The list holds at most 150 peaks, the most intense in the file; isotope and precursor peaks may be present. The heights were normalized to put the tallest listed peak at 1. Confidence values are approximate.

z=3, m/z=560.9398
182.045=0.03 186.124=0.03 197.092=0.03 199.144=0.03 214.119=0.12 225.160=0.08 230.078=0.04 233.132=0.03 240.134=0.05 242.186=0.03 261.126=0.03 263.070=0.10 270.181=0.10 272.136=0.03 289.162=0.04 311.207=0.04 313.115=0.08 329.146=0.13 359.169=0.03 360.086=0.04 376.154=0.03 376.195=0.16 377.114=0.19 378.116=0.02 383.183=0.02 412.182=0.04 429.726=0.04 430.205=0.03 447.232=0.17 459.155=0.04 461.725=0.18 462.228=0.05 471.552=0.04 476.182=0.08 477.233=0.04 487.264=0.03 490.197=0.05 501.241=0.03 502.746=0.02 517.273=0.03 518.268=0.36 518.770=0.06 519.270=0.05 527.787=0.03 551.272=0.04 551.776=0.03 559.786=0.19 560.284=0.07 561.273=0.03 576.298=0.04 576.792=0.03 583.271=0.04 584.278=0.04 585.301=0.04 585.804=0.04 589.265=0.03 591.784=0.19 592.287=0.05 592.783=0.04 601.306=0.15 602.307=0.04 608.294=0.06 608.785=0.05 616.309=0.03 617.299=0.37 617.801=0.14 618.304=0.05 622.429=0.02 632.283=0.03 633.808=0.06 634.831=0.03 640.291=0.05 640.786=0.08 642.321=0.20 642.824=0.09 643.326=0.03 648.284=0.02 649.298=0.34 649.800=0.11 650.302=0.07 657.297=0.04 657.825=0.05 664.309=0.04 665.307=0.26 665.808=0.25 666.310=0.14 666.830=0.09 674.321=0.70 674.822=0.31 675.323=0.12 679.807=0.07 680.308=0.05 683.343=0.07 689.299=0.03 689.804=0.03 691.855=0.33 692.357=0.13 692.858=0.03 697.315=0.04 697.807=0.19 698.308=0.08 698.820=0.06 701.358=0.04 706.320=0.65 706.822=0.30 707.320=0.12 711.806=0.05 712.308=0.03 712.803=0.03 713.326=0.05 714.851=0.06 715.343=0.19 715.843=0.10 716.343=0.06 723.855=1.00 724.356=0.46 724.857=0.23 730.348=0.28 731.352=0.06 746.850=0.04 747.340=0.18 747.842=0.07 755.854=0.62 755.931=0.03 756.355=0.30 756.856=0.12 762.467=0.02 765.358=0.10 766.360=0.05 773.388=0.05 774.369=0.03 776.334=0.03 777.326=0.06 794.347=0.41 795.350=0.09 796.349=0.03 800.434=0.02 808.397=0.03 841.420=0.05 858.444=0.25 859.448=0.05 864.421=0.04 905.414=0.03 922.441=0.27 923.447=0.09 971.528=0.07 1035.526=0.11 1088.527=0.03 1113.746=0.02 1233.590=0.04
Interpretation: AVVNDM(ox)IKEM(ox)AASRN [99%]
Modified residues: oxidation on M6 and oxidation on M10 | Molecular formula: C67H117N21O25S2 | Calculated mass: 1679.7971 Da | Precursor mass error: +0.3 ppm | Matched intensity: 75% | Measured neutral mass: 1679.798 Da | Order not shown by the fragments: A1-V2, R14-N15
Annotation:
y13-CH4SO++	723.855
y12-CH4SO++	674.321
y12++	706.320
y13++	755.854
y13-CH4SO++ iso1	724.356
y7	794.347
y11-CH4SO++	617.299
y5	518.268
y11++	649.298
y12-CH4SO++ iso1	674.822
y12++ iso1	706.822
y13++ iso1	756.355
y7-CH4SO	730.348
y8	922.441
y6	665.307
y8-CH4SO	858.444
y13-CH4SO++ iso2	724.857
y10++	591.784
y12-NH3++	697.807
int(NDM(ox))	377.114
y10-CH4SO++	559.786
y13-NH3++	747.340
y8++	461.725
y4	447.232
y3	376.195
y6-CH4SO	601.306
y6 iso1	666.310
y11-CH4SO++ iso1	617.801
int(VND)	329.146
y13++ iso2	756.856
y12++ iso2	707.320
y12-CH4SO++ iso2	675.323
int(VN)	214.119
y11++ iso1	649.800
y9	1035.526
int(DM(ox))	263.070
b3	270.181
y8 iso1	923.447
y7 iso1	795.350
y12-NH3++ iso1	698.308
int(VNDM(ox))	476.182
y11-NH3++	640.786
y11++ iso2	650.302
y13-NH3++ iso1	747.842
y9-CH4SO	971.528
y10-CH4SO++ iso1	560.284
y7-CH4SO iso1	731.352
y7-NH3	777.326
y10++ iso1	592.287
y5 iso1	519.270
y8-CH4SO iso1	859.448
y8++ iso1	462.228
y11-H2O++	640.291
y11-CH4SO++ iso2	618.304
b11-H2O++	608.785
int(NDM(ox)I)	490.197
int(ND)	230.078
y2	289.162
y11-CH4SO	1233.590
y8-CH4SO++	429.726
y6-CH4SO iso1	602.307
y10-NH3++	583.271
y13-H2O++	746.850
y12-H2O++	697.315
a3	242.186
y5-NH3	501.241
int(VN-CO)	186.124
y2-NH3	272.136
y8-NH3	905.414
y4-NH3	430.205
y7-H2O	776.334
int(VV)	199.144
int(M(ox)I-CO)	233.132
y3-NH3	359.169
int(DM(ox)I)	376.154
int(M(ox)I)	261.126
y7 iso2	796.349
int(NDM(ox)) iso1	378.116
y6-NH3	648.284
Likely also present: VGTVTM(ox)DQVR/2 at m/z 561.28, with y4 517.273, y5 664.309, y6 765.358, y7 864.421

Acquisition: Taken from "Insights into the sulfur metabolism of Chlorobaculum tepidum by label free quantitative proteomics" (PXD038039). Organism(s): Chlorobaculum tepidum TLS. Experimental condition: material: extracellular sulfur globules; time: 40 hours post incubation. Enzymatic digestion was performed using trypsin. Fragment ions were generated by HCD.